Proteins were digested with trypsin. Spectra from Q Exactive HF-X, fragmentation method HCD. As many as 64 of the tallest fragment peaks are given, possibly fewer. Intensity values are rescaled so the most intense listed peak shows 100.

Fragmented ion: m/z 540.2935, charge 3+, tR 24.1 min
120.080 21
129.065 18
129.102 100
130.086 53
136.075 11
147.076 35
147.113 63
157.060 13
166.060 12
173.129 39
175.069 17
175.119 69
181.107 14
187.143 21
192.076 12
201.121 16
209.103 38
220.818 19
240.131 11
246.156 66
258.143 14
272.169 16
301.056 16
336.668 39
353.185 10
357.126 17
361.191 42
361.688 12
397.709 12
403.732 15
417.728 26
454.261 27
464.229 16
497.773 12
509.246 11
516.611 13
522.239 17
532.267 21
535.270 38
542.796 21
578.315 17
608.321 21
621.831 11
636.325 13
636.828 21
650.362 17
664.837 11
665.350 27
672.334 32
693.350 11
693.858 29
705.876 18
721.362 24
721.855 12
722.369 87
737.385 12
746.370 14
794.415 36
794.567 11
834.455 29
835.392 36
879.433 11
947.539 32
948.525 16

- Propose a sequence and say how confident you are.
  AHIRQDLIHASTEK
Chance of being right: 0.99

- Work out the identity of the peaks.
  147.113 y1
464.229 y4
535.270 y5
672.334 y6
336.668 y6²⁺
705.876 y12²⁺
516.611 y13³⁺
209.103 b2
721.362 b6
361.191 b6²⁺
834.455 b7
417.728 b7²⁺
947.539 b8
542.796 b9²⁺
578.315 b10²⁺
621.831 b11²⁺
129.102 y1-H2O
130.086 y1-NH3
258.143 y2-H2O
181.107 a2